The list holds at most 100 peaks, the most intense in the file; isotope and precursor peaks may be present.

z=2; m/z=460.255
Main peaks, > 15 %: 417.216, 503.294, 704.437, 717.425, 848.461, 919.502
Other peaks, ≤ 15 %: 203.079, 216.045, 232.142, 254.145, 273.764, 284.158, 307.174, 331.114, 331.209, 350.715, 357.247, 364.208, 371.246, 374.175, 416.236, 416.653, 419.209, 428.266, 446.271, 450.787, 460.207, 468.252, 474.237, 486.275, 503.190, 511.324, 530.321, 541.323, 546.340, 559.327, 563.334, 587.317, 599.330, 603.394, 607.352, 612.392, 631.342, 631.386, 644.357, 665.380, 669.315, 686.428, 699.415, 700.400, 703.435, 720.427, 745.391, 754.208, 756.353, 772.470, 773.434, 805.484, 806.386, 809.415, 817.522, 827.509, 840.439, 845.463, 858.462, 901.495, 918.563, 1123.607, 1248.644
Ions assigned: 446.271 y4, 503.294 y5, 717.425 y6, 848.461 y7, 417.216 b3, 474.237 b4, 587.317 b5, 745.391 b7, 428.266 y4-H2O, 699.415 y6-H2O, 700.400 y6-NH3, 559.327 a5, 919.502 p
Best match: AMK(+86.04)GLGTR
Match probability: 90%
Close rivals: none
Mods: hydroxyisobutyrylation on K3 | Calculated mass: 918.4957 Da | Explained intensity: 76% | Cleavages seen: 6 of 7 | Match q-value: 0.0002 | Observed mass: 918.495 Da | Order taken from the database: G6-T7

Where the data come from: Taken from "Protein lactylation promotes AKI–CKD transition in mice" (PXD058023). The sample was obtained from Mus musculus. Sample details: material: kidney. Proteolysis: trypsin. The spectra were recorded on timsTOF Pro. Where isotope peaks gave a fragment's charge, it was converted to its singly charged m/z.